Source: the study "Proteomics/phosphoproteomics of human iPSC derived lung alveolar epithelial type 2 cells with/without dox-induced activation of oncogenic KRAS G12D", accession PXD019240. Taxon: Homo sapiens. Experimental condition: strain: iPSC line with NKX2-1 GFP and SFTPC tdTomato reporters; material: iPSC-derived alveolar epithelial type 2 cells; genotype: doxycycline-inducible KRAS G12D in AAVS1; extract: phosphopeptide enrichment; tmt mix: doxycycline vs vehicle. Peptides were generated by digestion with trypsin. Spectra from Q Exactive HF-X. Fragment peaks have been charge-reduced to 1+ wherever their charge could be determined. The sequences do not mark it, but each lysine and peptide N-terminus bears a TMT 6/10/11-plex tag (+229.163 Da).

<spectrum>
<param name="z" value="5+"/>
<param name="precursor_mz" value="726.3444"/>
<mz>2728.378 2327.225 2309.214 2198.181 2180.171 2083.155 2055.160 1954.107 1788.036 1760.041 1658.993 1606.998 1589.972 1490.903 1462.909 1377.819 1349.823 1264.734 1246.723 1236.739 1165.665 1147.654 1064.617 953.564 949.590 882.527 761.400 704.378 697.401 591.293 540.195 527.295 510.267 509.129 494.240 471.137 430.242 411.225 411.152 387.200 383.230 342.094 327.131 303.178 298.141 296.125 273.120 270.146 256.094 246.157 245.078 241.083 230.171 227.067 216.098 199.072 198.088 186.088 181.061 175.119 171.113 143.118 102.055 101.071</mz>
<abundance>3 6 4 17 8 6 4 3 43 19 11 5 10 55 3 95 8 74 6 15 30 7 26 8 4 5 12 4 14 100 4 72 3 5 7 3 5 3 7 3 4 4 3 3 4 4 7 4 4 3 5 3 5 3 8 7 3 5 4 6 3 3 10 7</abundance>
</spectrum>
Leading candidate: TFNKDTVIIVS[Phospho]EPSEDEES[Phospho]QGLPTM[Oxidation]AR
Estimated probability: 60%
Other candidates: TFNKDTVIIVS[Phospho]EPS[Phospho]EDEESQGLPTM[Oxidation]AR, 25%; TFNKDTVIIVSEPS[Phospho]EDEES[Phospho]QGLPTM[Oxidation]AR, 10%
The peaks do not settle the modification site.
Protein's organism: Homo sapiens; Observed mass: 3626.686 Da
Fragment assignments under the best match: [(101.071, "imm(Q)"), (102.055, "imm(E)"), (143.118, "internal-GL-CO"), (171.113, "internal-GL"), (175.119, "y1+"), (186.088, "internal-QG"), (227.067, "internal-ED-H2O"), (230.171, "whole tag"), (245.078, "internal-ED"), (246.157, "y2+"), (430.242, "y4-CH4SO+"), (494.240, "y4+"), (527.295, "y5-CH4SO+"), (591.293, "y5+"), (697.401, "y7-CH4SO+"), (704.378, "y6+"), (761.400, "y7+"), (949.590, "b4+"), (1064.617, "b5+"), (1147.654, "b6-H2O+"), (1165.665, "b6+"), (1236.739, "a7+"), (1246.723, "b7-H2O+"), (1264.734, "b7+"), (1349.823, "a8+"), (1377.819, "b8+"), (1462.909, "a9+"), (1490.903, "b9+"), (1589.972, "b10+"), (1658.993, "b11-H3PO4+"), (1788.036, "b12-H3PO4+")]